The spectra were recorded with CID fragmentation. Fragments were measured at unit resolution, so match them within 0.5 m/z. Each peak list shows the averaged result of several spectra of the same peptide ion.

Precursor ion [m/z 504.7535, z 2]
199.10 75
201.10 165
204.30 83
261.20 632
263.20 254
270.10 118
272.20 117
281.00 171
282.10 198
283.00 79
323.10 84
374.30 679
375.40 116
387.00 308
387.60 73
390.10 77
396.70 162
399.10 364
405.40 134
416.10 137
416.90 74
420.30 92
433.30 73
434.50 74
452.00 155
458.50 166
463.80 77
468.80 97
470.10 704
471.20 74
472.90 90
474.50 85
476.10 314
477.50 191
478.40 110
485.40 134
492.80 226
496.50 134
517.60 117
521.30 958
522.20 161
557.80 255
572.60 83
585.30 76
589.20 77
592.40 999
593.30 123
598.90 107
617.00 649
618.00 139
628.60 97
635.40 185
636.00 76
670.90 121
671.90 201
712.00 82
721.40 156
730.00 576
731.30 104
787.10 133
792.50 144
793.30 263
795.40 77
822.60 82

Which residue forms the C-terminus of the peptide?
Lysine, symbol K.

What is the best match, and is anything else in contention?
ESAEAFLGGK
Conf.: 99%

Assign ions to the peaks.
[(592.40, "y6"), (521.30, "y5"), (374.30, "y4"), (261.20, "y3"), (399.10, "b4-H2O"), (635.40, "b6"), (522.20, "y5 M+1"), (721.40, "y7"), (792.50, "y8"), (593.30, "y6 M+1"), (270.10, "b3-H2O"), (375.40, "y4 M+1"), (204.30, "y2"), (199.10, "b2-H2O")]

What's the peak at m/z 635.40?
mz=635.40; ion=b6; description=the first 6 residues (ESAEAF), charge 1+

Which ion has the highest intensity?
m/z 592.40 corresponds to y6, i.e. the last 6 residues (AFLGGK), charge 1+.